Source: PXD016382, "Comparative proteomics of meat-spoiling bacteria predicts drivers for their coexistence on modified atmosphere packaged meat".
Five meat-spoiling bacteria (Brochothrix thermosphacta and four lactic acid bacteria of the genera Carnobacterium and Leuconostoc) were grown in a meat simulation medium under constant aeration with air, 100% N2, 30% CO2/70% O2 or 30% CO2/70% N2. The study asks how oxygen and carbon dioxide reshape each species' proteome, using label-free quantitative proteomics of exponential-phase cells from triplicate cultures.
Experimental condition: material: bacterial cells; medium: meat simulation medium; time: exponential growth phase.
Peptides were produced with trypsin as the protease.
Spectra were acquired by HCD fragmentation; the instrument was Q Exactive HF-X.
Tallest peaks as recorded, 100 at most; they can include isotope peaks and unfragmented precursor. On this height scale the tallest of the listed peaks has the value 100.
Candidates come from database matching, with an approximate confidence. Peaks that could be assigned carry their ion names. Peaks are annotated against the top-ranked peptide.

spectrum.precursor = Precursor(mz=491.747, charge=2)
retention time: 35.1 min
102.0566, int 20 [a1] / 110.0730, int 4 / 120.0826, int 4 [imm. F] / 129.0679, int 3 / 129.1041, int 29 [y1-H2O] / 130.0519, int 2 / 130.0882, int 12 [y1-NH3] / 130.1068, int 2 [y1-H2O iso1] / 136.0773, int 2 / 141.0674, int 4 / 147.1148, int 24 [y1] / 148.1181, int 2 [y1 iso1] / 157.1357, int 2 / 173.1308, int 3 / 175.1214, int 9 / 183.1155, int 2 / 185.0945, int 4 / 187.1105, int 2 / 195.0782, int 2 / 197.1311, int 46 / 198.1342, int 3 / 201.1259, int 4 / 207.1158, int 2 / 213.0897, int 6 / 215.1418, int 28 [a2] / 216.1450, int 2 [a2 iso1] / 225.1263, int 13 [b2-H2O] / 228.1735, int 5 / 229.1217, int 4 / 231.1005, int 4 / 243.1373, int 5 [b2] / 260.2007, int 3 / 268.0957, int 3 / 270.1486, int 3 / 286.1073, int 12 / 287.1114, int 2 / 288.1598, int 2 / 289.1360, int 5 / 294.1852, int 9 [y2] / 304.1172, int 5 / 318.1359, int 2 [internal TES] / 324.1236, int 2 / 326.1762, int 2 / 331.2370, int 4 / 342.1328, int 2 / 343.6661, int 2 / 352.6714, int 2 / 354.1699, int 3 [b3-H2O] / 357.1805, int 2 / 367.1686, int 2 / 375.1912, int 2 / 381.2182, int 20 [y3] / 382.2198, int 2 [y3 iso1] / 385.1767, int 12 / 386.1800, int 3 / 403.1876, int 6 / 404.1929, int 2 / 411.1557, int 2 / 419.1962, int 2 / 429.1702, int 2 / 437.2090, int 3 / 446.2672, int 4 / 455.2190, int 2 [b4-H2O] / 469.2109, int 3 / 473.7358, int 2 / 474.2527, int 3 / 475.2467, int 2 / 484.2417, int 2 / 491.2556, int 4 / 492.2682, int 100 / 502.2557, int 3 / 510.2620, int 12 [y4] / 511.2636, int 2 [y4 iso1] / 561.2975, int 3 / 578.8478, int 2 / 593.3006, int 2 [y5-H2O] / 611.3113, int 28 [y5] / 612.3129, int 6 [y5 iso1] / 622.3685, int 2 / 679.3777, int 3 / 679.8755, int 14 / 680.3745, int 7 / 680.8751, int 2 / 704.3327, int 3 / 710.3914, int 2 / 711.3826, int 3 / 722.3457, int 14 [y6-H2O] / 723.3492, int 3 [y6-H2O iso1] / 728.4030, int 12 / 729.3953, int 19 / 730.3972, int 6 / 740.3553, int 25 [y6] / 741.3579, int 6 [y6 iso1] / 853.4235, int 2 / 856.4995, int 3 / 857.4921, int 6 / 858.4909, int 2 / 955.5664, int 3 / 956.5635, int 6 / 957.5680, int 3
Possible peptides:
1. ELETESFK: 99%
PTMs: none
Elemental formula: C43H67N9O17
Monoisotopic mass: 981.4655 Da
Bond coverage: 6 of 7
Taxon: Carnobacterium maltaromaticum
Observed mass: 981.479 Da
Stretches of unproven order: E1-L2